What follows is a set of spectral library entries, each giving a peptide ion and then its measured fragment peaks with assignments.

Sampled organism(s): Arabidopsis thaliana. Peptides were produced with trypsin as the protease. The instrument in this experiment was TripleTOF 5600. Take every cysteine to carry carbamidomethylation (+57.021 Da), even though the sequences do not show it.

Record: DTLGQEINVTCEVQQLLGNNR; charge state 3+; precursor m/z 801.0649
289.163  96 y2
312.156  118 b3-H2O
391.130  80 int(TCE)
403.207  153 y3
443.201  75 y4-NH3
460.227  999 y4
515.247  106 b5
556.287  64 y5-NH3
573.310  762 y5
618.256  56
626.278  58 b6-H2O
644.288  176 b6
686.392  480 y6
739.360  69 b7-H2O
746.313  96
757.372  258 b7
797.426  97 y7-NH3
814.454  495 y7
858.401  181
871.416  115 b8
924.504  66
925.480  190 y8-NH3
942.510  529 y8
952.474  62 b9-H2O
959.425  66
970.484  695 b9
1041.578  146 y9
1071.536  112 b10
1170.620  88 y10
1330.652  123 y11
1360.603  145 b12
1431.699  112 y12
1431.704  66
1459.672  135 b13
1716.793  69
1828.871  231 b16
1942.967  89
2072.014  71 y18
2384.163  81
2401.181  317 precursor
Chance of being right: 99%

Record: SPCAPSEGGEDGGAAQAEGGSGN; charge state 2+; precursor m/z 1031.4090
198.112  163
277.110  271 y3
370.134  95
388.166  95 a4
391.157  799 y5
416.152  516 b4
502.207  122
520.211  176
571.230  135
591.236  827 y7
600.224  122
701.298  122 y8-H2O
719.297  176 y8
729.281  258 b7
790.338  312 y9
936.863  217
972.365  339 b10
1022.398  493 precursor-H2O 2+
1022.912  122 precursor-NH3 2+
1087.426  217
1144.415  122 b12
1201.434  122 b13
1254.480  122 b14-H2O
1272.503  664 b14
1276.510  217 y15
1333.503  420 y16
1343.510  623 b15
1453.584  81 b16-H2O
1471.581  789 b16
1472.549  163
1524.591  176 b17-H2O
1542.593  298 b17
1542.679  122
1628.627  217 y19-H2O
1646.625  303 y19
1646.695  285
1654.657  122 b18-NH3
1671.652  999 b18
1728.648  81 b19
1864.166  117
Chance of being right: 99%

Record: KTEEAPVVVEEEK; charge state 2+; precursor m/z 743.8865
112.051  999
129.102  282 y1-H2O
136.063  348
152.061  500
155.118  130
213.138  130
258.150  130 y2-H2O
276.158  413 y2
296.198  261 int(PVV)
312.051  270
322.123  130
339.246  195
341.188  152 b3-H2O
370.128  130
384.765  130
387.190  261 y3-H2O
395.262  130 int(PVVV)
405.197  130 y3
420.081  130
431.186  217
433.911  130
516.218  130
559.267  348 b5
597.285  130
600.169  130
625.341  130
688.908  130
705.728  130
726.347  304
732.355  196
782.380  152
854.455  391 b8
928.502  979 y8
938.869  189
953.533  265 b9
1083.506  152
1128.563  196 y10
1211.612  195 b11
1257.649  565
1358.667  652 y12
Chance of being right: 99%

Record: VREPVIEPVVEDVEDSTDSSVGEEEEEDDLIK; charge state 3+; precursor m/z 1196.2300
396.157  20
401.105  51
581.345  16 b5
603.342  13 y5
694.430  26 b6
731.418  16
808.681  17
823.473  57 b7
853.427  26 b15 2+
853.472  17
898.422  21
990.458  31 y8
1004.978  21 b18 2+
1019.601  24 b9
1048.504  17 b19 2+
1082.773  24
1119.512  43 y9
1141.564  37 b21 2+
1146.294  71
1146.813  68
1154.816  33
1155.332  67
1192.342  24
1234.617  13
1247.693  17 b11
1248.568  44 y10
1305.575  167 y11
1382.590  17 y25 2+
1404.641  40 y12
1491.663  16 y13
1492.689  23 b27 2+
1579.704  26
1664.791  26
1693.720  21 y15
1705.883  31 b15
1720.779  20 b31 2+
1996.806  13 y18
2264.090  37 b21-H2O
2326.653  109
3586.677  999 precursor
Chance of being right: 99%